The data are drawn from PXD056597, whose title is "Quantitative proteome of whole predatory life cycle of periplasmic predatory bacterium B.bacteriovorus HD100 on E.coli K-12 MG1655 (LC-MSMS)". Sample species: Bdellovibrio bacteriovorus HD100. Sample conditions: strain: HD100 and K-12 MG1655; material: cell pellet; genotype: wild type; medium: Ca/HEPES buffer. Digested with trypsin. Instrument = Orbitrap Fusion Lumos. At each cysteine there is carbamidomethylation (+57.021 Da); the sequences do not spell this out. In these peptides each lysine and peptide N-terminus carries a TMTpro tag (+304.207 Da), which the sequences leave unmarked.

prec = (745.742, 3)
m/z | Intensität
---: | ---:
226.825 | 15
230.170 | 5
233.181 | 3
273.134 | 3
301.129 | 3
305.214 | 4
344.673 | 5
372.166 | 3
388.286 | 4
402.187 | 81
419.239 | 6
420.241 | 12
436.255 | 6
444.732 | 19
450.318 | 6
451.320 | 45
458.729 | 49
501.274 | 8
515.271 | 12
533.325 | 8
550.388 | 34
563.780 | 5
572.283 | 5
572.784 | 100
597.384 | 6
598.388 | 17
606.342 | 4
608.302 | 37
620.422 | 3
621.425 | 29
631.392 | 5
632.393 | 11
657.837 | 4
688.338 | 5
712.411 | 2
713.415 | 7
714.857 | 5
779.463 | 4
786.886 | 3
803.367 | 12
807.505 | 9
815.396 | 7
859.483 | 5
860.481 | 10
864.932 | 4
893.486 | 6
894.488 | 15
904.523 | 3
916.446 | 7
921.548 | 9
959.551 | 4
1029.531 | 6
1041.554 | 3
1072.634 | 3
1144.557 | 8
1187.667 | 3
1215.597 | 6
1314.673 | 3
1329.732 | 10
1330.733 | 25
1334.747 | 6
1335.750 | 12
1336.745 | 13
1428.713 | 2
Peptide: MHDDLIDAVNWAVK
Conf.: firm
Modifications: only the fixed ones | Monoisotopic mass: 2234.2015 Da | Intensity explained: 64% | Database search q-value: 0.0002 | Taxon: Bdellovibrio bacteriovorus | Observed mass: 2234.204 Da
Explained peaks:
273.13: internal-NW-CO
301.13: internal-NW
305.21: whole tag
344.67: b3(2+)
372.17: internal-NWA
402.19: b4(2+)
436.26: b1
451.32: y1
458.73: b5(2+)
515.27: b6(2+)
550.39: y2
563.78: b7-H2O(2+)
572.78: b7(2+)
608.30: b8(2+)
621.43: y3
657.84: b9(2+)
688.34: b3
714.86: b10(2+)
803.37: b4
807.51: y4
904.52: y5-NH3
916.45: b5
921.55: y5
1029.53: b6
1144.56: b7
1215.60: b8
1314.67: b9
1428.71: b10
Probably mixed in: DLVFDFK [z=2] - b2 533.33, y2 598.39, b3 632.39, y3 713.42, b4 779.46, y4 860.48, b5 894.49, y5 959.55, b6 1041.55, y6 1072.63